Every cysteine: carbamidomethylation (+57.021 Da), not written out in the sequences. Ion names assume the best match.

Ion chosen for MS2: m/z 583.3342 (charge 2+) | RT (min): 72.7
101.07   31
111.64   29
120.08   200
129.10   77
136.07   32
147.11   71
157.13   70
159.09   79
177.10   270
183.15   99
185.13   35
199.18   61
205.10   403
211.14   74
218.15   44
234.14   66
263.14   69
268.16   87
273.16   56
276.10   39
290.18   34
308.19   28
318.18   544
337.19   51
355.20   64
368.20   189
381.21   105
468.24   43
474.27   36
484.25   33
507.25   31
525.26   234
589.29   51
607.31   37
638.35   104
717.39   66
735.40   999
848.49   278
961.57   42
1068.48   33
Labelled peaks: {"147.11": "y1+", "234.14": "y2+", "381.21": "y3+", "468.24": "y4+", "525.26": "y5+", "263.14": "y5++", "638.35": "y6+", "735.40": "y7+", "368.20": "y7++", "848.49": "y8+", "961.57": "y9+", "205.10": "b2+", "318.18": "b3+", "129.10": "y1-H2O+", "507.25": "y5-H2O+", "717.39": "y7-H2O+", "177.10": "a2+", "290.18": "a3+", "183.15": "internal-LP-CO", "211.14": "internal-LP", "268.16": "internal-PLG", "355.20": "internal-PLGS", "589.29": "internal-PLGSFS", "120.08": "Imm-F"}
Suggested sequence: GFILPLGSFSK
P(correct): 99%
Molecular formula: C57H88N12O14 | Calculated mass: 1164.6543 Da | Explained intensity: 86% | Cleavages seen: 9 of 10 | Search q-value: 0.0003 | From protein: FAD-linked oxidoreductase DDB_G0289697-like (LOC116302398, A0A6P8IKQ8) | Observed mass: 1164.654 Da | Order not fixed by the main ion series: G1-F2

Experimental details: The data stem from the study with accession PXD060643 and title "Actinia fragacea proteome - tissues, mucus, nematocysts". The analysed material came from Actinia fragacea. Recorded for this sample: material: nematocysts; extract: SDT buffer protein extract, trypsin digest. Digested with trypsin. Acquisition instrument: Q Exactive HF.